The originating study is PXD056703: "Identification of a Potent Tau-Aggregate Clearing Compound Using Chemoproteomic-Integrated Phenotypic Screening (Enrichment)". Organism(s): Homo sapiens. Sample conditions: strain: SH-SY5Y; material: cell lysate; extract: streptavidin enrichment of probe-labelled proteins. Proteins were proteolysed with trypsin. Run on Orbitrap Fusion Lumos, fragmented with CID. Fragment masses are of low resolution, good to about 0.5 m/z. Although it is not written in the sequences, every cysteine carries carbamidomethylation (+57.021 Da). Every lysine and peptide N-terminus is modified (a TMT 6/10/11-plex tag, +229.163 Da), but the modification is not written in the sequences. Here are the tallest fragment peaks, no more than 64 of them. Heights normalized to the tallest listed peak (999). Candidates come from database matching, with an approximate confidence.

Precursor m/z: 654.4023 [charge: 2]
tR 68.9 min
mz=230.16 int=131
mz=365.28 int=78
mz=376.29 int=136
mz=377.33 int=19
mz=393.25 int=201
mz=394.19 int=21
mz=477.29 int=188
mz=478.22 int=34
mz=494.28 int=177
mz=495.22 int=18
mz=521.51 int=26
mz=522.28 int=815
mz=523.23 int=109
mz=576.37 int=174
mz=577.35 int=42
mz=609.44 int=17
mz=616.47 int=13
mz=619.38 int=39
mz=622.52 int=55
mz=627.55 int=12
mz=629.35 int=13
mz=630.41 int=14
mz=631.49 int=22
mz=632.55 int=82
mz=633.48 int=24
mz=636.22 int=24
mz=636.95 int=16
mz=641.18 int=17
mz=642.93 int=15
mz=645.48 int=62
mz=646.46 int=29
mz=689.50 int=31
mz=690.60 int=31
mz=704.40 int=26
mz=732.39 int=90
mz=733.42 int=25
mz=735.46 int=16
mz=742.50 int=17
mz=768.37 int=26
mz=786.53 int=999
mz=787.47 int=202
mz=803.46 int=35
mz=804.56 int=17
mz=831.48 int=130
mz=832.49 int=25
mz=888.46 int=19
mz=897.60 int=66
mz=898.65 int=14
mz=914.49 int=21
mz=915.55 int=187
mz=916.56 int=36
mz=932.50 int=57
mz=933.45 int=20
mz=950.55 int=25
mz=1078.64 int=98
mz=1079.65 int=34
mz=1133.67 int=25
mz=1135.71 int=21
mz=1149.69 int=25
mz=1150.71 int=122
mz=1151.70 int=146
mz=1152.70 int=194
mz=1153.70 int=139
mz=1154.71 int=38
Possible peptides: {"YEPIVTK": "very high"}
Modified residues: only the fixed ones | Monoisotopic mass: 1306.7902 Da | Precursor mass error: -0.1 ppm | Matched intensity: 73% | Cleavages seen: 6 of 6 | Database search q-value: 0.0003 | Protein: Dopamine beta-hydroxylase (DBH, P09172) | Location: 249-255 | Observed mass: 1306.790 Da | Order taken from the database: none
Labelled peaks:
  376.29 y1
  477.29 y2
  576.37 y3
  689.50 y4
  786.53 y5
  915.55 y6
  393.25 b1
  522.28 b2
  619.38 b3
  732.39 b4
  831.48 b5
  932.50 b6
  897.60 y6-H2O
  914.49 b6-H2O
  365.28 a1
  494.28 a2
  704.40 a4
  803.46 a5
  645.48 prec-H2O++
  377.33 y1 isotope
  394.19 b1 isotope
  478.22 y2 isotope
  523.23 b2 isotope
  577.35 y3 isotope
  733.42 b4 isotope
  787.47 y5 isotope
  832.49 b5 isotope
  898.65 y6-H2O isotope
  916.56 y6 isotope
  933.45 b6 isotope